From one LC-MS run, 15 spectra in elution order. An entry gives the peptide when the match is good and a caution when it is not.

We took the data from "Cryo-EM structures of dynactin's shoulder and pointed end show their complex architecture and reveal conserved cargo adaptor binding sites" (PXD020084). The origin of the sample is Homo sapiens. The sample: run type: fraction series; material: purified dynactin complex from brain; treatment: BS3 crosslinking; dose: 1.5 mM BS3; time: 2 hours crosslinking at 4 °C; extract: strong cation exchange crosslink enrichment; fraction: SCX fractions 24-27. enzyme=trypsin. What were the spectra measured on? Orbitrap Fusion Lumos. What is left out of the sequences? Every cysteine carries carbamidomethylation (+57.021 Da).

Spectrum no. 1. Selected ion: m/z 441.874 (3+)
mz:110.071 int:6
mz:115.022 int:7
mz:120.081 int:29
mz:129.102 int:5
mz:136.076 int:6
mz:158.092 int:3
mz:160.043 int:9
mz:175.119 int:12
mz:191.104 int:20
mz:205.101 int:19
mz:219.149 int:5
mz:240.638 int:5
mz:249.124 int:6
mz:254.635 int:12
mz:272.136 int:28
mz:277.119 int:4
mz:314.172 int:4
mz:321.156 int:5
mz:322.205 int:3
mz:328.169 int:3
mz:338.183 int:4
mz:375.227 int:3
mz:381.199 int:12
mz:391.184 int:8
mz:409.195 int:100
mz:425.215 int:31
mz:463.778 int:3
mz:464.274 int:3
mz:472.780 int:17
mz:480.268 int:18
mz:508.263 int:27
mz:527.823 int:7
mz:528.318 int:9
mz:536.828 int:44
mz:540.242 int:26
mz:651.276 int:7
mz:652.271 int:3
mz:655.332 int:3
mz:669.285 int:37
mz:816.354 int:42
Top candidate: RDHVFEDSYR
Estimated confidence: 0.99
Matched peaks: y1 at 175.119; y2 at 338.183; y3 at 425.215; y4 at 540.242; y5 at 669.285; y6 at 816.354; b2 at 272.136; b3 at 409.195; b3^2+ at 205.101; b4 at 508.263; b4^2+ at 254.635; b5 at 655.332; b5^2+ at 328.169; y1-NH3 at 158.092; y2-NH3 at 321.156; y5-H2O at 651.276; b3-H2O at 391.184; a3 at 381.199; a4 at 480.268; int(FE-CO) at 249.124; int(FE) at 277.119; H immonium at 110.071; F immonium at 120.081; Y immonium at 136.076

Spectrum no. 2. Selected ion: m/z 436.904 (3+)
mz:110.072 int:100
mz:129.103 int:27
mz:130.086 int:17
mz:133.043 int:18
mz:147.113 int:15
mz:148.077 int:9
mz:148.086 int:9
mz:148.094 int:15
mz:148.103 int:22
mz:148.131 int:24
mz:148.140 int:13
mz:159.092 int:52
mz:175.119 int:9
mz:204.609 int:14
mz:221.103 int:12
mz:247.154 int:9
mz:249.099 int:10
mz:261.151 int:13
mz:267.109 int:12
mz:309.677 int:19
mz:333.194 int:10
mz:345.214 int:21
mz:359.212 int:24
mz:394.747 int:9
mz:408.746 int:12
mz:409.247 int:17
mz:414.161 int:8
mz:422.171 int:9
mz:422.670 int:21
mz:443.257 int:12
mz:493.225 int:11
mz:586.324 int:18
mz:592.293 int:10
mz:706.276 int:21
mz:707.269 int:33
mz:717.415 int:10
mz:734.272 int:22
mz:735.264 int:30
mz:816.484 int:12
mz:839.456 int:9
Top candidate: HNRLPVVCWK
Estimated confidence: 0.99
Matched peaks: y1 at 147.113; y2 at 333.194; y3 at 493.225; y4 at 592.293; y9^2+ at 586.324; b3^2+ at 204.609; b4^2+ at 261.151; b5^2+ at 309.677; b6 at 717.415; b6^2+ at 359.212; b7 at 816.484; b7^2+ at 408.746; y1-H2O at 129.103; y1-NH3 at 130.086; H immonium at 110.072; C(cam) immonium at 133.043; W immonium at 159.092

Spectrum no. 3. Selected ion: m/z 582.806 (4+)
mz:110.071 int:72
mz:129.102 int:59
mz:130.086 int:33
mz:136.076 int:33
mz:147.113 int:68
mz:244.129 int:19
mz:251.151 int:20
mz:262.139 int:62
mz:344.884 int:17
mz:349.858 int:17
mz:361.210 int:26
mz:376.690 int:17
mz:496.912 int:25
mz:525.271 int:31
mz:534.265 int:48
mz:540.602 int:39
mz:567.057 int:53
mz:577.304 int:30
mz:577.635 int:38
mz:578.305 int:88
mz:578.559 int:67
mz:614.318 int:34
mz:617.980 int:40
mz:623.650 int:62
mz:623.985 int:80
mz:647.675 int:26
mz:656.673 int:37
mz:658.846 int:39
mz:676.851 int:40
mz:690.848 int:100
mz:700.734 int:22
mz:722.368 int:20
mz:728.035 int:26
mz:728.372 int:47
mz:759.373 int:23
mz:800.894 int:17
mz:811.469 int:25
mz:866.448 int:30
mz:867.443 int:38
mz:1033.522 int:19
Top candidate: RRNYM[Oxidation]PLAFSQHTIHVVDK
Estimated confidence: 0.90
Matched peaks: y1 at 147.113; y2 at 262.139; y3 at 361.210; y7 at 811.469; b11^2+ at 690.848; b12^2+ at 759.373; b14^2+ at 866.448; b15^3+ at 623.650; b16^3+ at 656.673; b18^3+ at 728.035; y1-H2O at 129.102; y1-NH3 at 130.086; y2-H2O at 244.129; b13-H2O^2+ at 800.894; p-H2O^4+ at 578.305; p-NH3^4+ at 578.559; int(IH) at 251.151; H immonium at 110.071; Y immonium at 136.076; b15^3+ iso1 at 623.985; b18^3+ iso1 at 728.372

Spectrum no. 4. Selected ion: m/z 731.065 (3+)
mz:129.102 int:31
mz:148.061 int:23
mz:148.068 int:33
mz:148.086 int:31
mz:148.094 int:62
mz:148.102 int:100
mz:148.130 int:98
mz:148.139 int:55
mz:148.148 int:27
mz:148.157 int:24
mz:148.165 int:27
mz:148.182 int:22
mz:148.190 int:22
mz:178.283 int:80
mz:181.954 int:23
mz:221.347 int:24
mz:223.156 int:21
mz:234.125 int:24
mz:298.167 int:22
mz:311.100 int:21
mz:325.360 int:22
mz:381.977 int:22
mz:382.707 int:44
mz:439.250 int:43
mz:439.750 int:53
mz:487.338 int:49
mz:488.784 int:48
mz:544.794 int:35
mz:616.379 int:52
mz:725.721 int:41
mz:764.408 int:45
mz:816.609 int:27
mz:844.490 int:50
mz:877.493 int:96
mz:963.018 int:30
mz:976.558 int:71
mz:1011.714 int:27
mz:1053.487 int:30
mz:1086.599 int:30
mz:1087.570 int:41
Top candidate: IHLREDLVQDQDLEAIRK
Estimated confidence: 0.90
Matched peaks: y4 at 487.338; y5 at 616.379; y7 at 844.490; y9 at 1087.570; b6 at 764.408; b6^2+ at 382.707; b7 at 877.493; b7^2+ at 439.250; b8 at 976.558; b8^2+ at 488.784; y1-H2O at 129.102; b9-H2O at 1086.599; a2 at 223.156

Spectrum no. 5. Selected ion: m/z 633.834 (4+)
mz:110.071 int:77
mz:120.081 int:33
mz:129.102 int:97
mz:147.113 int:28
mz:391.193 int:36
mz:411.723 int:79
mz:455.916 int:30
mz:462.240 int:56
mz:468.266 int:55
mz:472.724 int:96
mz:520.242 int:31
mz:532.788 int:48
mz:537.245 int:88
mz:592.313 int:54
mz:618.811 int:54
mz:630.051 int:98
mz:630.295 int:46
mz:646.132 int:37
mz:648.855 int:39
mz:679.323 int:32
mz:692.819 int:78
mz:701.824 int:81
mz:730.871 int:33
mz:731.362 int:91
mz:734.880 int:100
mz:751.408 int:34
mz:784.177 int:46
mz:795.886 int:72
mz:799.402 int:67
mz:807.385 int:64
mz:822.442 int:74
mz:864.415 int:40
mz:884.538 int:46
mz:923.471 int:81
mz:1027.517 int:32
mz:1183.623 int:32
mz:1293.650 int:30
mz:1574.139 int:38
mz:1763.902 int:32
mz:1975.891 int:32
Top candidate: HVRVMAGALEGDIFIGPKAEEHR
Estimated confidence: 0.90
Matched peaks: y8 at 923.471; y8^2+ at 462.240; y10 at 1183.623; y10^2+ at 592.313; y11^2+ at 648.855; y13^2+ at 734.880; y14^2+ at 799.402; b7 at 751.408; b8 at 822.442; b8^2+ at 411.723; b9^2+ at 468.266; b10^2+ at 532.788; b12^2+ at 618.811; H immonium at 110.071; F immonium at 120.081

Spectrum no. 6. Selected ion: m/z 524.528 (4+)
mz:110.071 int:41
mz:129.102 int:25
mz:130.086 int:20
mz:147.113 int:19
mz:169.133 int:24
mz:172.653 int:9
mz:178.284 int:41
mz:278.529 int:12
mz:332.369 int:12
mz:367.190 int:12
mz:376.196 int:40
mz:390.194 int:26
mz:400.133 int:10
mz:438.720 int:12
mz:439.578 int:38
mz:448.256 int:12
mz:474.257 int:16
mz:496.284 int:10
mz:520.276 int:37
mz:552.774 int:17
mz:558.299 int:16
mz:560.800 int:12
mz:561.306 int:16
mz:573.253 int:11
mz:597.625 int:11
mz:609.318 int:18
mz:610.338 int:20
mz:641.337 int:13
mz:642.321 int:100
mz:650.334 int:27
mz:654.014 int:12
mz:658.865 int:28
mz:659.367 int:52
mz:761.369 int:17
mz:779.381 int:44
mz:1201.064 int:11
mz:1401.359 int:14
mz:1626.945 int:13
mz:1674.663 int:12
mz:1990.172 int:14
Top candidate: RLEAGDHPVELLARDFEK
Estimated confidence: 0.90
Matched peaks: y1 at 147.113; y8^2+ at 496.284; y9^2+ at 560.800; y10^2+ at 610.338; y11^2+ at 658.865; y11^3+ at 439.578; b6 at 642.321; b7 at 779.381; b7^2+ at 390.194; b8^2+ at 438.720; b10^2+ at 552.774; b11^2+ at 609.318; b15^3+ at 558.299; b17^3+ at 650.334; y1-H2O at 129.102; y1-NH3 at 130.086; b7-H2O at 761.369; p-NH3^4+ at 520.276; H immonium at 110.071; y9^2+ iso1 at 561.306

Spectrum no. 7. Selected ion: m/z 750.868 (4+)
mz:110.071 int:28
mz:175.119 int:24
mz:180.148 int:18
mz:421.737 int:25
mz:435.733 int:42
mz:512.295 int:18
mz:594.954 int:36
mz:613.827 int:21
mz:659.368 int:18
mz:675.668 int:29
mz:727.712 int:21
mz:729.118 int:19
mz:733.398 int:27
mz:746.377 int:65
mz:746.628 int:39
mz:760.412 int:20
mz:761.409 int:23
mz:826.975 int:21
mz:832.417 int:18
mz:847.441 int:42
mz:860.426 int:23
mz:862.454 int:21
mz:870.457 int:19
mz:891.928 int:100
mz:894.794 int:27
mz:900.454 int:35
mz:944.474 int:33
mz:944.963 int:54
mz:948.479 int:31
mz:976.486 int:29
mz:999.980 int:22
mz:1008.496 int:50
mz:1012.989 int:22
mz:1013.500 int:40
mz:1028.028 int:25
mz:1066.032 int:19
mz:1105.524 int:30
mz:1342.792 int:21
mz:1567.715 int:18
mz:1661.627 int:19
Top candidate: DRQVVAWHRPYCVDLEESTFSHLR
Estimated confidence: 0.90
Matched peaks: y1 at 175.119; y4 at 512.295; y5 at 659.368; y6 at 760.412; y7 at 847.441; y8 at 976.486; y9 at 1105.524; b14^2+ at 891.928; b14^3+ at 594.954; b15^2+ at 948.479; b16^2+ at 1012.989; b16^3+ at 675.668; p-H2O^4+ at 746.377; H immonium at 110.071; p-H2O^4+ iso1 at 746.628; b16^2+ iso1 at 1013.500

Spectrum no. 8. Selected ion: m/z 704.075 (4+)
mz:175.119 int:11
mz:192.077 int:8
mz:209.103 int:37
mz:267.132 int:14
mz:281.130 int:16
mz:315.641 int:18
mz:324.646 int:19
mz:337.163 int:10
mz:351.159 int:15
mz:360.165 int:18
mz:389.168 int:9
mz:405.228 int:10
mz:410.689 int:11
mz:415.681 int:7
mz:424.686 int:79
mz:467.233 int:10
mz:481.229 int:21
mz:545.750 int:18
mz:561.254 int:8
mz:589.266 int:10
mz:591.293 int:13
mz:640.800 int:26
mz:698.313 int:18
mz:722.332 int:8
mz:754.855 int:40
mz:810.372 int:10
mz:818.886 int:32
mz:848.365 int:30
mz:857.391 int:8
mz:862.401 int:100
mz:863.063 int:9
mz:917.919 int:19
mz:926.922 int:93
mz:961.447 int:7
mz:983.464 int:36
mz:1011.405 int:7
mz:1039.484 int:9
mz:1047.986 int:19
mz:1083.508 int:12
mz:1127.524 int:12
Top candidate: AHQSHSAEIESQIDRICEMGEVMR
Estimated confidence: 0.99
Matched peaks: y1 at 175.119; y3 at 405.228; y5 at 591.293; y6 at 722.332; y8 at 1011.405; y10^2+ at 640.800; y11^2+ at 698.313; y12^2+ at 754.855; y13^2+ at 818.886; y14^2+ at 862.401; y15^2+ at 926.922; y16^2+ at 983.464; y17^2+ at 1047.986; y18^2+ at 1083.508; b2 at 209.103; b3 at 337.163; b5 at 561.254; b5^2+ at 281.130; b6^2+ at 324.646; b7^2+ at 360.165; b8 at 848.365; b8^2+ at 424.686; b9 at 961.447; b9^2+ at 481.229; b10^2+ at 545.750; b11^2+ at 589.266; y13-NH3^2+ at 810.372; y15-H2O^2+ at 917.919; b6-H2O^2+ at 315.641; b7-H2O^2+ at 351.159; b8-H2O^2+ at 415.681

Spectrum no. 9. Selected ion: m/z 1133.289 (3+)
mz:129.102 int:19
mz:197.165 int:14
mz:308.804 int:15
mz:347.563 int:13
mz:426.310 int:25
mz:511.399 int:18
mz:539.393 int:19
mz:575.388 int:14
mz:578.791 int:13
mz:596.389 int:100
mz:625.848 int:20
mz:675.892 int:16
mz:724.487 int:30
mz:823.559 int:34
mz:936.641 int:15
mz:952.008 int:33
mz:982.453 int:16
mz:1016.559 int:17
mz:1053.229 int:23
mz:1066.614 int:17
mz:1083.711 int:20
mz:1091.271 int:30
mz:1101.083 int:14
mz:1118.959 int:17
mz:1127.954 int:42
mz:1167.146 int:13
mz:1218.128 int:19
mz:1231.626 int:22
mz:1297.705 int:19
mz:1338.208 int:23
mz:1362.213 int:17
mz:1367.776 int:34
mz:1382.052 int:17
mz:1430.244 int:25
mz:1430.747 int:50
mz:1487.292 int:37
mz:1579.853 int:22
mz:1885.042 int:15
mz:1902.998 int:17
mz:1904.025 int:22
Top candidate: KIAILHENFTTVKPEDAYEDFIVKPPVRK
Estimated confidence: 0.90
Matched peaks: y5 at 596.389; y6 at 724.487; y7 at 823.559; y8 at 936.641; y9 at 1083.711; y16 at 1902.998; y16^2+ at 952.008; y24^2+ at 1430.244; b4 at 426.310; b5 at 539.393; b9 at 1066.614; b12 at 1367.776; b21^2+ at 1231.626; y1-H2O at 129.102; b11-H2O^2+ at 625.848; a5 at 511.399; y24^2+ iso1 at 1430.747

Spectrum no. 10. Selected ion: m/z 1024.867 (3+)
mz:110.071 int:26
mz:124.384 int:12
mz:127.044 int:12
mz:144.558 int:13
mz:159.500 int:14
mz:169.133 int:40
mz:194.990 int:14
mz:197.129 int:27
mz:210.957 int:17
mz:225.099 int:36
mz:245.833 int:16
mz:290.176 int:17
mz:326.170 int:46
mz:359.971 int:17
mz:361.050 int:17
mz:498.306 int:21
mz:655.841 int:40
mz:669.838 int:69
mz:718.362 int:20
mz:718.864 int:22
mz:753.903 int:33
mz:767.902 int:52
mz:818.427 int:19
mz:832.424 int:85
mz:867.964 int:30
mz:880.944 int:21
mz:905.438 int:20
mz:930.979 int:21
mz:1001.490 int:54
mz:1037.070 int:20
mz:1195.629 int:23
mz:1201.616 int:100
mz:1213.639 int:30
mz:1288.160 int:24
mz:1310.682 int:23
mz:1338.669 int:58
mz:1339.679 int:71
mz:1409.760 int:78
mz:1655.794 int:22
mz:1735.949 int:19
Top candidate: SHFDGVRALAFHPVEPVLVTASEDHTLK
Estimated confidence: 0.90
Matched peaks: y4 at 498.306; y9 at 1001.490; y11 at 1213.639; y13 at 1409.760; y16^2+ at 867.964; b2 at 225.099; b11 at 1201.616; b12 at 1338.669; b12^2+ at 669.838; b13^2+ at 718.362; b14^2+ at 767.902; b15^2+ at 832.424; b16^2+ at 880.944; b24^2+ at 1288.160; y11-H2O at 1195.629; a12 at 1310.682; int(PV-CO) at 169.133; int(PV) at 197.129; int(PVE) at 326.170; H immonium at 110.071; b13^2+ iso1 at 718.864; b12 iso1 at 1339.679

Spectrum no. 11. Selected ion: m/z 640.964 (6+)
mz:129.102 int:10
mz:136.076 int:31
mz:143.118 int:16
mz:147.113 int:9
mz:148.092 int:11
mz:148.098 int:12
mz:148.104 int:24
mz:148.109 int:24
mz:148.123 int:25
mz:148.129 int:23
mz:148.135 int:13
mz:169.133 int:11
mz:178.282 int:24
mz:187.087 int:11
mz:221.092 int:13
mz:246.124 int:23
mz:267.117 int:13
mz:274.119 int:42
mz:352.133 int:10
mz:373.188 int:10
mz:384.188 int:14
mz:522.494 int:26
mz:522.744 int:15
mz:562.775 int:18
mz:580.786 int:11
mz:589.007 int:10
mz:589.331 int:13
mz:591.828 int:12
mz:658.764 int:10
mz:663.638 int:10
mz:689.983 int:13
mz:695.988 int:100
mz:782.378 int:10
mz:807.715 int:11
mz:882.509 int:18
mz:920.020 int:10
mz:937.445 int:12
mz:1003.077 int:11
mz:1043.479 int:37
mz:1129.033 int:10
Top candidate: SWVQFNSNSQLMYGLPDSSHVGKHEYFMHATDK
Estimated confidence: 0.60
Matched peaks: y1 at 147.113; y16^2+ at 937.445; y17^3+ at 663.638; y18^2+ at 1043.479; y18^3+ at 695.988; b2 at 274.119; b3 at 373.188; y1-H2O at 129.102; a2 at 246.124; int(MYG) at 352.133; Y immonium at 136.076

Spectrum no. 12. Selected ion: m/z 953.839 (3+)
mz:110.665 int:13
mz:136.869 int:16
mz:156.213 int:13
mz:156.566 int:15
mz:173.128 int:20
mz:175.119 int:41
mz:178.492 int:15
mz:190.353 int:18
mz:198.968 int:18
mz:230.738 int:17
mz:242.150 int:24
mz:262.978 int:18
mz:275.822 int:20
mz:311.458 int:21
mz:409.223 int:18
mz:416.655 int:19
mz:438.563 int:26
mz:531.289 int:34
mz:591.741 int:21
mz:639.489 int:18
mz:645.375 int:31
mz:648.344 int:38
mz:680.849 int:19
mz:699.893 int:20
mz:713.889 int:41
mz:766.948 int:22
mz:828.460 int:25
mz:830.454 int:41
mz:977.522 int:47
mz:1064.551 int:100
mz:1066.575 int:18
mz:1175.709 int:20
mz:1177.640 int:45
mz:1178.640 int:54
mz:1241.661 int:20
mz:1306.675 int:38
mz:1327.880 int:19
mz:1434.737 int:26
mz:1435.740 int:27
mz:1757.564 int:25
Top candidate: VTKLDRDPASGTALQEISFWLNLER
Estimated confidence: 0.90
Matched peaks: y1 at 175.119; y4 at 531.289; y6 at 830.454; y7 at 977.522; y8 at 1064.551; y9 at 1177.640; y10 at 1306.675; y11 at 1434.737; b7 at 828.460; b12 at 1241.661; a2 at 173.128; int(LQ) at 242.150; y9 iso1 at 1178.640; y11 iso1 at 1435.740

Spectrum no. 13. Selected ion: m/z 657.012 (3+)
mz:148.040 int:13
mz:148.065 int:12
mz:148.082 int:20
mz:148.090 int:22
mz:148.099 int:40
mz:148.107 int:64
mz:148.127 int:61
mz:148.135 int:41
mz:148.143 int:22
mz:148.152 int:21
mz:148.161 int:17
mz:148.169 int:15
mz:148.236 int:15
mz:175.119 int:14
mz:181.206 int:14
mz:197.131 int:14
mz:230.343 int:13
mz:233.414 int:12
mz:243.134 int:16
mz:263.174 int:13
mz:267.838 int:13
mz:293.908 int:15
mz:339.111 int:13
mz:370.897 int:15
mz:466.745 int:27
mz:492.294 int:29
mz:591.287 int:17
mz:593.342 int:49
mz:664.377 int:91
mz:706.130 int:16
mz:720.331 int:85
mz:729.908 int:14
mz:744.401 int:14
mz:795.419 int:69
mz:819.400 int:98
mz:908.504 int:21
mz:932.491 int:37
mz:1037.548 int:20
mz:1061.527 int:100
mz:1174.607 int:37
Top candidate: RATFDEVLELMATGFLR
Estimated confidence: 0.99
Matched peaks: y1 at 175.119; y4 at 492.294; y5 at 593.342; y6 at 664.377; y7 at 795.419; y8 at 908.504; y9 at 1037.548; b5 at 591.287; b6 at 720.331; b7 at 819.400; b8 at 932.491; b8^2+ at 466.745; b9 at 1061.527; b10 at 1174.607; int(LE) at 243.134

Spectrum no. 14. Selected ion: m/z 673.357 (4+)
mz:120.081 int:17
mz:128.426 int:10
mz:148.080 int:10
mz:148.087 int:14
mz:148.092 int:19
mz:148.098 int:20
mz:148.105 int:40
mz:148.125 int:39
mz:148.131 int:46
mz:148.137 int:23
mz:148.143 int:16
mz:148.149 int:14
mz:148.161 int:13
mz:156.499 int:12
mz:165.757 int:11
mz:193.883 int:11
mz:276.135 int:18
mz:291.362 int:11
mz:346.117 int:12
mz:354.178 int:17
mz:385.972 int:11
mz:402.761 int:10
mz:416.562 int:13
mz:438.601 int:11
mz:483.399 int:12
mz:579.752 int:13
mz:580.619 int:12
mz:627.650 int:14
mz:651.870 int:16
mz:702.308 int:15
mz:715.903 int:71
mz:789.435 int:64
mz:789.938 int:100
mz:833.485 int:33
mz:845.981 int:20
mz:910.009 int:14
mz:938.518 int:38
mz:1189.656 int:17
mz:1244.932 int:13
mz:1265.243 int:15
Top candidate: ANCVAWLGGAIFGALQDILGSRSVSK
Estimated confidence: 0.90
Matched peaks: y8 at 833.485; y11 at 1189.656; y12^2+ at 651.870; y14^2+ at 715.903; y15^2+ at 789.435; y16^2+ at 845.981; y18^2+ at 910.009; y19^2+ at 938.518; b3 at 346.117; b6 at 702.308; int(FGA) at 276.135; F immonium at 120.081; y15^2+ iso1 at 789.938

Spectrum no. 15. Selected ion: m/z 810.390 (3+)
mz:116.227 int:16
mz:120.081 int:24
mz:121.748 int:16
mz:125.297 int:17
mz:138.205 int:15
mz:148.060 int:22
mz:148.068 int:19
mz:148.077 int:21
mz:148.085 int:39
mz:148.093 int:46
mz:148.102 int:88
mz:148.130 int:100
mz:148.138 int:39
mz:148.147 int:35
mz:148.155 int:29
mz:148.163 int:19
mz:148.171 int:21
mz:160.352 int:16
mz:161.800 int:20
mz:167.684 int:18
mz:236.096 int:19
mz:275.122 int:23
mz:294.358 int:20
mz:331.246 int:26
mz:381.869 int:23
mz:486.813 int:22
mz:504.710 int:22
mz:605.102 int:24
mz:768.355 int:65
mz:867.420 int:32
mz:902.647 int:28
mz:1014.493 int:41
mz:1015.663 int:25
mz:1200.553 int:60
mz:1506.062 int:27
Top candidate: AGVPMEVMGLMLGEFVDDYTVR
Estimated confidence: 0.60
Matched peaks: y6 at 768.355; y7 at 867.420; y8 at 1014.493; y10 at 1200.553; F immonium at 120.081